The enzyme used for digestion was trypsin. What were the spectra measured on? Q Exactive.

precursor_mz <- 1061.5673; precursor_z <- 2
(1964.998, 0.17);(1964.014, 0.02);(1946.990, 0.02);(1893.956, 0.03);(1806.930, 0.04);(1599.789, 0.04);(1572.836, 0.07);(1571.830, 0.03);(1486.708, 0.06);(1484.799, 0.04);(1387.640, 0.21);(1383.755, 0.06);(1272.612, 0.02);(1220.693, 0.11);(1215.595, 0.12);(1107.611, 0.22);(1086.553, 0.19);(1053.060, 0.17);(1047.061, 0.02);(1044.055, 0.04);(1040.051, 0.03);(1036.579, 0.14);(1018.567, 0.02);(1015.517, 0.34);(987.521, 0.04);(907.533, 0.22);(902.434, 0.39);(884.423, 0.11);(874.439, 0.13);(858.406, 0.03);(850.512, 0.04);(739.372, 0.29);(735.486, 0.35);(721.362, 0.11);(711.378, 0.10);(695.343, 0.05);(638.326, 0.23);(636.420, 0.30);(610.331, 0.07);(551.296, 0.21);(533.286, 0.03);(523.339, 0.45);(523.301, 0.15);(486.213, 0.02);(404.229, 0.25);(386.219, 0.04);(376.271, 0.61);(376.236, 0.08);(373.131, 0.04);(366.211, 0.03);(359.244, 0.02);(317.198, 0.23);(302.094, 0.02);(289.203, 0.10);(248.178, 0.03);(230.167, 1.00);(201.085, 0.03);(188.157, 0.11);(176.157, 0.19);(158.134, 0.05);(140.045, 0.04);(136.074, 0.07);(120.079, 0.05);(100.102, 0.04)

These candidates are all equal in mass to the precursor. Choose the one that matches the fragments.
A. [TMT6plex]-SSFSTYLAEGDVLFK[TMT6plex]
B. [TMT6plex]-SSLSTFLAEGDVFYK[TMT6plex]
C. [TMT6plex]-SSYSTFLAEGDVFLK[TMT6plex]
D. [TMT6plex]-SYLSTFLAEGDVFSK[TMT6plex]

(A)
The counts of b and y ions that match are 25 for A, 5 for B, 17 for C and 2 for D.

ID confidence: very strong, 99%
Identified fragments: Imm-F (120.079) | Imm-Y (136.074) | internal-AE (201.085) | intact tag (230.167) | a1+ (289.203) | internal-EGD (302.094) | b1+ (317.198) | y1-NH3+ (359.244) | internal-AEGD (373.131) | a2+ (376.236) | y1+ (376.271) | b2-H2O+ (386.219) | b2+ (404.229) | a3+ (523.301) | y2+ (523.339) | b3-H2O+ (533.286) | b3+ (551.296) | a4+ (610.331) | y3+ (636.420) | b4+ (638.326) | a5+ (711.378) | b5-H2O+ (721.362) | y4+ (735.486) | b5+ (739.372) | y5+ (850.512) | a6+ (874.439) | b6-H2O+ (884.423) | b6+ (902.434) | y6+ (907.533) | a7+ (987.521) | b7+ (1015.517) | y7-H2O+ (1018.567) | y7+ (1036.579) | parent-NH3++ (1053.060) | b8+ (1086.553) | y8+ (1107.611) | b9+ (1215.595) | y9+ (1220.693) | b10+ (1272.612) | y10+ (1383.755) | b11+ (1387.640) | y11+ (1484.799) | b12+ (1486.708) | y12+ (1571.830) | b13+ (1599.789)